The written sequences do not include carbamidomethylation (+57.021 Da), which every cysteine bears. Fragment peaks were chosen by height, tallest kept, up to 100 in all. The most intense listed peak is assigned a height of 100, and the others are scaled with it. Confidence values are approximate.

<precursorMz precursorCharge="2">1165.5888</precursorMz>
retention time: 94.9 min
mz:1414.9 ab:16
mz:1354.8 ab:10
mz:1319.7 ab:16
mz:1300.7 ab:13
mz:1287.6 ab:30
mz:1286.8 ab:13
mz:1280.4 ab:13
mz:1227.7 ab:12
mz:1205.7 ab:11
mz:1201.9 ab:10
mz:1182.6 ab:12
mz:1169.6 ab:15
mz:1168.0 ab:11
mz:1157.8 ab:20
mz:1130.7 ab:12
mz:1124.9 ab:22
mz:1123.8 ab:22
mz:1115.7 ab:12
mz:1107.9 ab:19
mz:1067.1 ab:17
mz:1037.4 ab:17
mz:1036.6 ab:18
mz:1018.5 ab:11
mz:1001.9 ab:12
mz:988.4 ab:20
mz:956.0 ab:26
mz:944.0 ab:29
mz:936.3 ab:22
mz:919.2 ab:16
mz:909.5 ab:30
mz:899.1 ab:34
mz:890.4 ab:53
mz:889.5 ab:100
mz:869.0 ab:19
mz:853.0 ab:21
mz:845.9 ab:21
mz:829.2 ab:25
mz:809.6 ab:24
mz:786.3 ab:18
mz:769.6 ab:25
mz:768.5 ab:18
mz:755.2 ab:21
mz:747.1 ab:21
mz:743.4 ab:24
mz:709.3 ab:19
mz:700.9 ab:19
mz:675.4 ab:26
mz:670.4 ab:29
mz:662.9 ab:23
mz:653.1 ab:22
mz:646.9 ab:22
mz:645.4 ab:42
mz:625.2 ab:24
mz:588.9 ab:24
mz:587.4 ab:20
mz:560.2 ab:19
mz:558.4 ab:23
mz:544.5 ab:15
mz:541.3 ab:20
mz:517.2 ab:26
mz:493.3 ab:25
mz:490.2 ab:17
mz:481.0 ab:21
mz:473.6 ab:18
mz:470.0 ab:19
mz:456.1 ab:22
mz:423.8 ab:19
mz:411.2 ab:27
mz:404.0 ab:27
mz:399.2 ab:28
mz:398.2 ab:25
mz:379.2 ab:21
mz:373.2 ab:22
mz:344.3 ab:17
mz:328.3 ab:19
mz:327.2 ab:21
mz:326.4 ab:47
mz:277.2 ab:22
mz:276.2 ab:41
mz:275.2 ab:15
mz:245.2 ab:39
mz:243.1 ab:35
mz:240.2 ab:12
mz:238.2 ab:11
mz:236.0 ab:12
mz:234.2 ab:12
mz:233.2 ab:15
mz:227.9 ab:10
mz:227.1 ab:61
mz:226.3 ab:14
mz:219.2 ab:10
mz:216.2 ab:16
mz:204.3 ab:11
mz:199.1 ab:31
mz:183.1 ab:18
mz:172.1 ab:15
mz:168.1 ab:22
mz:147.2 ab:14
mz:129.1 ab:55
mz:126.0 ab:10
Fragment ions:
* 129.1 = y1-H2O
* 147.2 = y1
* 243.1 = b2
* 275.2 = y3
* 404.0 = y4
* 517.2 = y5
* 541.3 = b5
* 645.4 = y6
* 653.1 = b6-NH3
* 670.4 = b6
* 889.5 = y8
* 890.4 = y8 isotope
* 944.0 = y16++
* 1036.6 = y9
* 1123.8 = y10
* 1286.8 = y11
* 1414.9 = y12
Likeliest peptide: LESNPEVFQYSFPFKIEGAK
ID confidence: high, 99%
Modifications: none | Formula: C110H160N24O32 | Monoisotopic mass: 2329.1630 Da | Bonds covered: 14 of 19 | Protein match: Yeast cell wall synthesis Kre9/Knh1-like N-terminal domain-containing protein (FOXG_00636, A0A0J9U9I9) | Protein positions: 107-126 | Organism: Fusarium oxysporum | Precursor neutral mass: 2329.163 Da

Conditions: Source organism: Fusarium oxysporum f. sp. lycopersici 4287. Apoplastic fluid or culture filtrate concentrated on 3 kDa cutoff Amicon columns, separated by SDS-PAGE, gel pieces excised and in-gel trypsin digested; LC-MS/MS on LTQ Orbitrap Elite. Conditions of this sample: strain: 4287; extract: secreted proteins, 3 kDa cutoff concentrate, in-gel trypsin digest. The digestion used trypsin. Data were collected on LTQ Orbitrap Elite. The fragment scans are low resolution (about ±0.5 m/z).